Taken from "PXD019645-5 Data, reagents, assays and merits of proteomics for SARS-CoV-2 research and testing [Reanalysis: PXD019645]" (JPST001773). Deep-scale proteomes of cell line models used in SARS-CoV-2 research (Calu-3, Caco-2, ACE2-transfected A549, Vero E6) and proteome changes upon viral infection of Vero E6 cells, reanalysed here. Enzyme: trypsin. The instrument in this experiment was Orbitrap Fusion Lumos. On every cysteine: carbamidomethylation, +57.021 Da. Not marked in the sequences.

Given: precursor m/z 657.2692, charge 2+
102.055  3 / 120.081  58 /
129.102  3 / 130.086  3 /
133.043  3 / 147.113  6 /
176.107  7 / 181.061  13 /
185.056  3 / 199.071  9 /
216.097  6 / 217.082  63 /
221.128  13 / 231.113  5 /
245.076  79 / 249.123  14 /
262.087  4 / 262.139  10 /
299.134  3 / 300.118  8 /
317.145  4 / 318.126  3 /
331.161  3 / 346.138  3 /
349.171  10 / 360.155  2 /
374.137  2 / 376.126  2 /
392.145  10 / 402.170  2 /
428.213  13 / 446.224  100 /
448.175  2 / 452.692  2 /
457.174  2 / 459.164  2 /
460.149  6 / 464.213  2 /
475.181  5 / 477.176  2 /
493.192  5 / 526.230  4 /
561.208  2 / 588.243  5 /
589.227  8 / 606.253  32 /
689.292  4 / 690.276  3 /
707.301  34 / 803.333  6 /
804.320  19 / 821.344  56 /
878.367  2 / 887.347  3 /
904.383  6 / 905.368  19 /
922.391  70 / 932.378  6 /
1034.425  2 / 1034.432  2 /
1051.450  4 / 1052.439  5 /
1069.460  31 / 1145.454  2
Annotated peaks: 102.055 = immonium E, 120.081 = immonium F, 129.102 = y1-H2O, 130.086 = y1-NH3, 133.043 = immonium C(cam), 147.113 = y1, 216.097 = internal-TN, 217.082 = a2, 221.128 = internal-FT-CO, 231.113 = internal-FT-H2O, 245.076 = b2, 249.123 = internal-FT, 262.087 = internal-TC, 262.139 = y2, 299.134 = internal-TNT-H2O, 300.118 = internal-PSD, 317.145 = internal-TNT, 331.161 = y3-H2O, 349.171 = y3, 374.137 = b3-H2O, 376.126 = internal-NTC, 392.145 = b3, 402.170 = y7-H2O^2, 428.213 = y4-H2O, 446.224 = y4, 452.692 = y8-H2O^2, 460.149 = internal-CPSD, 464.213 = internal-FTNT, 475.181 = b4-H2O, 477.176 = internal-TNTC, 493.192 = b4, 526.230 = y9-H2O^2, 588.243 = y5-H2O, 589.227 = b5-H2O, 606.253 = y5, 689.292 = y6-H2O, 690.276 = b6-H2O, 707.301 = y6, 803.333 = y7-H2O, 804.320 = y7-NH3, 821.344 = y7, 904.383 = y8-H2O, 905.368 = y8-NH3, 922.391 = y8, 1051.450 = y9-H2O, 1052.439 = y9-NH3, 1069.460 = y9
Shortlist: {"DEFTNTCPSDK": 0.99}
Calculated mass: 1312.5241 Da | Mass error: -0.2 ppm | Explained intensity: 92% | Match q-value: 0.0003 | Order not fixed by the main ion series: D1-E2